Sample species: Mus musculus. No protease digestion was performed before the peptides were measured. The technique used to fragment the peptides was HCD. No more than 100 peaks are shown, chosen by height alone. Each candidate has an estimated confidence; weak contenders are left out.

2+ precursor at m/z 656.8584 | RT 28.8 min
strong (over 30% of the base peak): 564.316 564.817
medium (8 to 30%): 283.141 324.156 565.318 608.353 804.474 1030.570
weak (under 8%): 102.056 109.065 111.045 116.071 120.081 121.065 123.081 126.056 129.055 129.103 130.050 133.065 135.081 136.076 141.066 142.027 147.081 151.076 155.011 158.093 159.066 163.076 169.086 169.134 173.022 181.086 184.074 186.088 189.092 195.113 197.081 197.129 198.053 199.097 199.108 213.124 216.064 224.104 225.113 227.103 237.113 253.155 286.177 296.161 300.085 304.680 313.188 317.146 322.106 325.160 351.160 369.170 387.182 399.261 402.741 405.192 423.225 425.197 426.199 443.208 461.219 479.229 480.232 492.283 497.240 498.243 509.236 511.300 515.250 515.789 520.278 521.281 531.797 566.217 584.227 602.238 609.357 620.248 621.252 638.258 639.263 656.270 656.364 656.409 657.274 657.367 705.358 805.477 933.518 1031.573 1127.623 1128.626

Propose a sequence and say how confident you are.
- NAPPEPVPPPRAA (confidence 0.99)

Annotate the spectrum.
y5 = 511.30, y6 = 608.35, y6^2 = 304.68, y8 = 804.47, y8^2 = 402.74, y9 = 933.52, y10 = 1030.57, y10^2 = 515.79, y11 = 1127.62, y11^2 = 564.32, b2 = 186.09, b3 = 283.14, b5 = 509.24, b7 = 705.36, a2 = 158.09, internal PV-CO = 169.13, internal PP = 195.11, internal PV = 197.13, internal PE-CO = 199.11, internal PE = 227.10, internal PPE = 324.16, internal PEPV = 423.23, internal PPEPV = 520.28, E immonium = 102.06, internal PPE isotope = 325.16, internal PPEPV isotope = 521.28, y11^2 isotope = 564.82, y11^2 2nd isotope = 565.32, y6 isotope = 609.36, y8 isotope = 805.48, y10 isotope = 1031.57, y11 isotope = 1128.63

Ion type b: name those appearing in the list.
b2, b3, b5 and b7.

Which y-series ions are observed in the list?
y5, y6, y8, y9, y10 and y11.

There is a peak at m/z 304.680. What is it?
At m/z 304.680 the ion is y6^2, which denotes the last 6 residues (PPPRAA), charge 2+.

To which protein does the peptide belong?
Neurosecretory protein VGF (Vgf, Q0VGU4), residues 489 to 501.